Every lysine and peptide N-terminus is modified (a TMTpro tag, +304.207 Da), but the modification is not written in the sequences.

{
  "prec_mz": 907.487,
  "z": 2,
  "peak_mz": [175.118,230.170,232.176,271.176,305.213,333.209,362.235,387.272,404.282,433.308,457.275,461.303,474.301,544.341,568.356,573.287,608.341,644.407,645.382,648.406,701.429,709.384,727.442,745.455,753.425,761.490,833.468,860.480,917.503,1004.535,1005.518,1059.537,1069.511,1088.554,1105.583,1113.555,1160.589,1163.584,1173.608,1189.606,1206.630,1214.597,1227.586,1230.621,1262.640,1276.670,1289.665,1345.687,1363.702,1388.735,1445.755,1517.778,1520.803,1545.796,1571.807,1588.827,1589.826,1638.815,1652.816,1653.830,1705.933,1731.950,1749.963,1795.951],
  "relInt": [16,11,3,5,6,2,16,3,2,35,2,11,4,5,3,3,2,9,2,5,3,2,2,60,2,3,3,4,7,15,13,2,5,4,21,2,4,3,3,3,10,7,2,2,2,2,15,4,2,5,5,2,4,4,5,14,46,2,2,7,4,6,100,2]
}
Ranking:
1. GVM(ox)TTSGDTGLSVIR [secure, 99%]
Elemental formula: C69[13C]7H133N19[15N]2O27S
Calculated mass: 1812.9576 Da
Intensity explained: 52%
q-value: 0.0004
Species: Mus musculus
Order taken from the database: V13-I14
Fragment matches: y1 (175.118); y2-NH3 (271.176); cleaved tag (305.213); b1 (362.235); y3 (387.272); a2 (433.308); y4-NH3 (457.275); b2 (461.303); y4 (474.301); b3-CH4SO (544.341); b3 (608.341); y6 (644.407); b4 (709.384); y7-H2O (727.442); y7 (745.455); b6-CH4SO (833.468); y8 (860.480); y9 (917.503); y10 (1004.535); b8-CH4SO (1005.518); b8 (1069.511); y11-NH3 (1088.554); y11 (1105.583); b10-CH4SO (1163.584); y12-NH3 (1189.606); y12 (1206.630); b10 (1227.586); b11-CH4SO (1276.670); y13-CH4SO (1289.665); b12-CH4SO (1363.702); y14-CH4SO (1388.735)

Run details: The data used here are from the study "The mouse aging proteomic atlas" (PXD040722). The origin of the sample is Mus musculus. Conditions of this sample: strain: C57BL/6J; genotype: wild type; mixed in run: ages 6, 15, 24 and 30 months. The digesting enzyme was trypsin. Measurements were performed with Orbitrap Fusion Lumos as the instrument.